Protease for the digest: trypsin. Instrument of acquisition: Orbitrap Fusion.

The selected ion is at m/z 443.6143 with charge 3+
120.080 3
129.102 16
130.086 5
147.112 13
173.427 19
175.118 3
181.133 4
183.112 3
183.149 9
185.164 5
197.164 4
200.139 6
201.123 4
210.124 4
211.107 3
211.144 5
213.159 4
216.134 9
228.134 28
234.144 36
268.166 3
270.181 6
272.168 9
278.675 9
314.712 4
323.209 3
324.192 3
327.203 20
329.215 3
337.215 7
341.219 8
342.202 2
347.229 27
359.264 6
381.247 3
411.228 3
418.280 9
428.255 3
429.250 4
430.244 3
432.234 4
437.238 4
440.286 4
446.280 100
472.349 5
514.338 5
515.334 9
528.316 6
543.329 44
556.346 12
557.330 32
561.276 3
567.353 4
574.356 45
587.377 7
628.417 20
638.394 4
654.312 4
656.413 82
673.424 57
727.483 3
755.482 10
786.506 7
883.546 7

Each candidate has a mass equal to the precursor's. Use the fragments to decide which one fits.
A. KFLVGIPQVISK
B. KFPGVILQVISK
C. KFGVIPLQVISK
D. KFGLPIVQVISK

Chosen: D (KFGLPIVQVISK).

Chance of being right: 99%
Ions assigned: 120.080: immonium F | 129.102: y1-H2O+ | 130.086: y1-NH3+ | 147.112: y1+ | 183.112: int IS-H2O | 183.149: int LP-CO | 185.164: int IV-CO | 200.139: int VQ-CO | 201.123: int IS | 211.144: int LP | 213.159: int IV | 216.134: y2-H2O+ | 228.134: int VQ | 234.144: y2+ | 268.166: int GLP | 272.168: b5++ | 278.675: y5-H2O++ | 327.203: int VQV | 329.215: y3-H2O+ | 337.215: y6++ | 341.219: int IVQ | 347.229: y3+ | 381.247: int GLPI | 418.280: a4+ | 429.250: b4-NH3+ | 440.286: int IVQV | 446.280: b4+ | 515.334: a5+ | 543.329: b5+ | 556.346: y5-H2O+ | 557.330: y5-NH3+ | 574.356: y5+ | 628.417: a6+ | 656.413: b6+ | 673.424: y6+ | 727.483: a7+ | 755.482: b7+ | 786.506: y7+ | 883.546: b8+